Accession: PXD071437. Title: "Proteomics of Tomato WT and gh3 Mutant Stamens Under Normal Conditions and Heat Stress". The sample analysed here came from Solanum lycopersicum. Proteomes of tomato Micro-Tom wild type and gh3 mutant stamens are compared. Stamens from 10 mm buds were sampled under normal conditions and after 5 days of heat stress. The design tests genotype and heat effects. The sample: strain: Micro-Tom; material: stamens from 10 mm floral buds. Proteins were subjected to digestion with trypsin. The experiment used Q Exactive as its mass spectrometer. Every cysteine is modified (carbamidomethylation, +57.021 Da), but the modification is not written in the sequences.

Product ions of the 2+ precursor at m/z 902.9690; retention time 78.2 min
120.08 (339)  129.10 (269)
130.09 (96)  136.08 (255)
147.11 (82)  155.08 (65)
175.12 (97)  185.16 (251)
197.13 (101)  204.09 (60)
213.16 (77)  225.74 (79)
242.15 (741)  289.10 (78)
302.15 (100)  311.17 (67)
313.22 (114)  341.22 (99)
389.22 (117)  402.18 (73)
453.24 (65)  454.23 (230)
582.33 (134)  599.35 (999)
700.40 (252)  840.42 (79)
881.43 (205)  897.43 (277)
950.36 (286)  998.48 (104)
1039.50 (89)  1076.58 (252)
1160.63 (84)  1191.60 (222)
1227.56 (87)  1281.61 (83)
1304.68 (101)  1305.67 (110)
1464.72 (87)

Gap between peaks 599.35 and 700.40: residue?
A residue mass of 101.05, that of threonine (T), matches the observed gap of 101.05.

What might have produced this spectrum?
GALVCIDGTFATPLNQK, probability 0.99

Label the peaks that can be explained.
m/z 599.35: y5
m/z 242.15: b3
m/z 120.08: imm F
m/z 129.10: y1-18
m/z 700.40: y6
m/z 1076.58: y10
m/z 185.16: internal LV-28
m/z 1191.60: y11
m/z 582.33: y5-17
m/z 389.22: y3
m/z 313.22: a4
m/z 1305.67: y12 iso1
m/z 1304.68: y12
m/z 341.22: b4
m/z 130.09: y1-17
m/z 1464.72: y13
m/z 147.11: y1
m/z 213.16: internal LV
m/z 453.24: internal PLNQ

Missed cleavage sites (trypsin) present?
No, none.

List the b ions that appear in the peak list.
b3 and b4.

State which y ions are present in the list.
y1, y3, y5, y6, y10, y11, y12 and y13.

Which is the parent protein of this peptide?
plant cystathionine gamma-synthase (CGS, Q6R8F6), residues 325 to 341.